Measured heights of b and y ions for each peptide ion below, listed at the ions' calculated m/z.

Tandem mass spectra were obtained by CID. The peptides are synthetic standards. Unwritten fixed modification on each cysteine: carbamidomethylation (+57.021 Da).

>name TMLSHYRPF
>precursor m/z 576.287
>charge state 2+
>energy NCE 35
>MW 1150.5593
#m/e	intensity	annotation
233.095	310	b2+
263.139	300	y2+
346.180	90	b3+
360.185	549	y5++
403.701	420	y6++
419.240	300	y3+
433.212	60	b4+
445.221	140	b7++
460.243	819	y7++
493.747	70	b8++
525.763	180	y8++
570.270	10	b5+
582.303	689	y4+
719.362	679	y5+
733.334	170	b6+
806.394	999	y6+
889.435	450	b7+
919.478	579	y7+

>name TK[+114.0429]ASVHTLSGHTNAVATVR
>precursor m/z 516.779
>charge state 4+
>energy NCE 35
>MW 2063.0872
#m/e	intensity	annotation
175.119	30	y1+
273.174	20	y5++
274.187	20	y2+
280.484	10	b7+++
301.169	10	b5++
308.692	50	y6++
342.521	20	y10+++
344.193	200	b2+
347.189	30	b9+++
365.714	20	y7++
369.698	320	b6++
371.532	40	y11+++
375.235	130	y3+
409.226	20	y12+++
411.883	140	b11+++
415.230	70	b3+
416.238	180	y8++
420.222	200	b7++
442.909	40	y13+++
445.565	20	b12+++
446.272	999	y4+
476.764	120	b8++
483.580	809	b13+++
484.767	130	y9++
488.595	509	y14+++
502.262	519	b4+
520.280	10	b9++
521.618	20	y15+++
540.281	70	b15+++
545.341	539	y5+
548.791	60	b10++
550.629	70	y16+++
556.794	280	y11++
563.960	40	b16+++
574.308	919	y17+++
597.643	20	b17+++
601.330	190	b5+
613.336	360	y12++
616.378	380	y6+
617.320	390	b11++
630.666	60	b18+++
655.020	310	y18+++
663.860	360	y13++
667.844	50	b12++
724.866	30	b13++
730.421	230	y7+
732.389	70	y14++
738.389	30	b6+
760.384	150	b14++
781.924	20	y15++
809.918	30	b15++
831.468	70	y8+
845.437	10	b16++
860.958	40	y17++

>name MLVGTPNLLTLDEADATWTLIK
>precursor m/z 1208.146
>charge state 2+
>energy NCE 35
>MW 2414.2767
#m/e	intensity	annotation
373.281	36	y3+
474.329	182	y4+
502.269	127	b5+
599.322	73	b6+
660.408	200	y5+
713.365	36	b7+
738.883	36	y13++
761.456	200	y6+
826.449	109	b8+
832.493	272	y7+
908.988	36	y16++
939.533	127	b9+
947.520	309	y8+
957.515	854	y17++
1008.038	73	y18++
1018.557	309	y9+
1036.549	272	y19++
1040.581	73	b10+
1142.625	54	y21++
1147.599	381	y10+
1153.665	164	b11+
1262.626	926	y11+
1268.692	91	b12+
1375.710	454	y12+
1397.734	54	b13+
1468.772	54	b14+
1476.758	999	y13+
1583.799	54	b15+
1589.842	400	y14+
1654.836	36	b16+
1702.926	91	y15+
1755.883	18	b17+
1816.969	54	y16+
1914.022	490	y17+

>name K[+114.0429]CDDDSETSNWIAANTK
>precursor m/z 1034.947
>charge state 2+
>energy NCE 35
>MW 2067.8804
#m/e	intensity	annotation
362.203	220	y3+
403.176	110	b2+
433.241	390	y4+
502.762	10	y9++
504.278	999	y5+
518.203	120	b3+
617.362	509	y6+
633.230	230	b4+
633.731	90	b10++
726.770	30	b11++
748.257	440	b5+
803.441	450	y7+
818.831	40	b13++
833.863	20	y15++
835.289	140	b6+
854.349	10	b14++
911.371	50	b15++
913.879	10	y16++
917.484	250	y8+
961.895	50	b16++
964.331	440	b7+
1004.516	549	y9+
1065.379	200	b8+
1105.564	639	y10+
1152.411	130	b9+
1234.606	230	y11+
1266.454	220	b10+
1321.638	639	y12+
1436.665	350	y13+
1452.533	330	b11+
1551.692	230	y14+
1565.617	729	b12+
1636.654	360	b13+
1666.719	300	y15+
1707.692	280	b14+
1821.734	90	b15+
1826.750	40	y16+
1922.782	20	b16+

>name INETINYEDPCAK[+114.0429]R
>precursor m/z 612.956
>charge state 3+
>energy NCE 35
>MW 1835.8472
#m/e	intensity	annotation
228.134	170	b2+
244.651	10	y3++
324.666	20	y4++
357.177	130	b3+
373.192	969	y5++
417.257	30	y2+
430.706	160	y6++
458.225	80	b4+
488.294	110	y3+
495.227	40	y7++
571.309	120	b5+
576.759	330	y8++
633.780	539	y9++
648.325	80	y4+
685.352	30	b6+
690.322	539	y10++
740.846	390	y11++
745.377	290	y5+
805.367	999	y12++
831.875	20	b13++
848.415	50	b7+
860.404	100	y6+
862.389	959	y13++
977.457	30	b8+
989.447	60	y7+
1092.484	120	b9+

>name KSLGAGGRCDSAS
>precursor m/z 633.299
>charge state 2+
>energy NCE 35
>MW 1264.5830
#m/e	intensity	annotation
216.134	50	b2+
264.119	20	y3+
329.218	50	b3+
379.146	10	y4+
386.240	50	b4+
444.229	20	b9++
457.277	160	b5+
469.193	40	y10++
501.743	999	b10++
514.298	20	b6+
525.735	40	y11++
539.177	40	y5+
545.259	140	b11++
569.251	110	y12++
580.777	969	b12++
695.278	30	y6+
727.421	50	b8+
752.299	110	y7+
809.321	460	y8+
880.358	250	y9+
937.379	689	y10+
1002.479	70	b10+
1050.463	460	y11+
1137.495	839	y12+

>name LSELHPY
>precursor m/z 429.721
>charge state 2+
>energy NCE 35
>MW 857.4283
#m/e	intensity	annotation
182.081	240	y1+
201.123	400	b2+
279.134	240	y2+
329.663	20	y5++
330.166	100	b3+
339.184	40	b6++
373.179	80	y6++
416.193	160	y3+
443.250	20	b4+
529.277	280	y4+
580.309	170	b5+
658.320	999	y5+
677.362	50	b6+
745.352	599	y6+

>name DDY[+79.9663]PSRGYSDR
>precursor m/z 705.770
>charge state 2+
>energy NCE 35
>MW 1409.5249
#m/e	intensity	annotation
290.146	20	y2+
377.178	40	y3+
469.228	180	y8++
474.091	10	b3+
540.241	30	y4+
590.743	999	y9++
597.263	100	y5+
648.256	460	y10++
658.176	20	b5+
814.277	40	b6+
1034.362	20	b8+
1121.394	10	b9+
1236.421	60	b10+

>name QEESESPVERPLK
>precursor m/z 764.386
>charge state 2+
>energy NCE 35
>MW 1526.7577
#m/e	intensity	annotation
258.108	10	b2+
357.250	170	y3+
371.235	40	y6++
387.151	50	b3+
419.761	30	y7++
463.277	30	y8++
474.183	130	b4+
513.351	410	y4+
527.798	40	y9++
586.265	40	b10++
603.226	100	b5+
634.791	90	b11++
642.393	230	y5+
690.258	100	b6+
691.333	60	b12++
700.357	180	y12++
741.462	80	y6+
787.310	10	b7+
838.515	999	y7+
886.379	40	b8+
925.547	779	y8+
1015.421	120	b9+
1054.589	290	y9+
1171.523	160	b10+
1381.659	110	b12+
1399.706	40	y12+

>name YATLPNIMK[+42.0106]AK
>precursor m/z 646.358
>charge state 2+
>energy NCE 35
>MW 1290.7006
#m/e	intensity	annotation
235.108	40	b2+
336.155	130	b3+
388.255	30	y3+
422.241	140	y7++
449.239	90	b4+
478.784	50	y8++
519.296	50	y4+
529.307	50	y9++
746.423	20	y6+
773.419	20	b7+
843.476	999	y7+
904.460	10	b8+
956.560	80	y8+
1057.607	120	y9+
1074.565	10	b9+
1145.602	20	b10+

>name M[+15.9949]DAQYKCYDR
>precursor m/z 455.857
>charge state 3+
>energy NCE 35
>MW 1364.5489
#m/e	intensity	annotation
175.119	200	y1+
263.070	100	b2+
307.124	200	y4++
371.171	400	y5++
516.732	200	y7++
552.251	699	y8++
596.226	200	b9++
609.764	999	y9++
613.240	500	y4+